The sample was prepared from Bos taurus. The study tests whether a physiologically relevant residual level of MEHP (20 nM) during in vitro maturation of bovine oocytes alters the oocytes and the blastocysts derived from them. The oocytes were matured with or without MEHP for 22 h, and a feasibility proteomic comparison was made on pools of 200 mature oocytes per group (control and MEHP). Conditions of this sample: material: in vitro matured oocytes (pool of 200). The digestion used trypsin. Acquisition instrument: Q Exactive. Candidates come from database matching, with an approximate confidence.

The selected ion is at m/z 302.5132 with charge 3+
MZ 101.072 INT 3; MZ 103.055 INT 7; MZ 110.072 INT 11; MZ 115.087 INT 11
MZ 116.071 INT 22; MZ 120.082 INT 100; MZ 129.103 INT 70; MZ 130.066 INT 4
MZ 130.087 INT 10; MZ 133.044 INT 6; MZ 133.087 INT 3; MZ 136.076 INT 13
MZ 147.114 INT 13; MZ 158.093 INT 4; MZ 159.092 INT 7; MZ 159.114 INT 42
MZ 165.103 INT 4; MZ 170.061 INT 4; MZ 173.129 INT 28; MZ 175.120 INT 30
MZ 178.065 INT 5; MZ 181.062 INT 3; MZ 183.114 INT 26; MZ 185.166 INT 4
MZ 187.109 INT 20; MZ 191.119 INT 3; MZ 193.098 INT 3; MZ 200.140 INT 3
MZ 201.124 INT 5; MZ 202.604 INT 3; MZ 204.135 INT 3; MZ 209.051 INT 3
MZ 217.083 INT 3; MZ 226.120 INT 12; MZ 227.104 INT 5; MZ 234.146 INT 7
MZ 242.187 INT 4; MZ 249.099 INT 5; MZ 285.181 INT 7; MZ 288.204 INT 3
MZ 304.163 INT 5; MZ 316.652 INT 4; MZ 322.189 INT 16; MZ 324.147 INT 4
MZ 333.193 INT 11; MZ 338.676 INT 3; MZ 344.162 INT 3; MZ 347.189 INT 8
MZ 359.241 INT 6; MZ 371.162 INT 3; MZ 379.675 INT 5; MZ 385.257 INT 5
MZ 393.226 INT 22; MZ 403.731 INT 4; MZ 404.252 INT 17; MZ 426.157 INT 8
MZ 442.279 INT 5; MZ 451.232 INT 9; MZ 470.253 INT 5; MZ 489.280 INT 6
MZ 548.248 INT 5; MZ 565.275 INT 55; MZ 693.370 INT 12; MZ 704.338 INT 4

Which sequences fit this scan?
  VLKNFER - firm, 99%

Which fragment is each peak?
y1 = 175.120, y2 = 304.163, y3 = 451.232, y3++ = 226.120, y4 = 565.275, y5 = 693.370, y5++ = 347.189, y6++ = 403.731, y1-NH3 = 158.093, y4-NH3 = 548.248, y5-NH3++ = 338.676, a2 = 185.166, immonium F = 120.082

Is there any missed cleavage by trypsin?
The number of missed sites is 1: after K3.

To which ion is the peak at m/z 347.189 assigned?
m/z: 347.189 | Ion: y5++ | Description: the last 5 residues (KNFER), charge 2+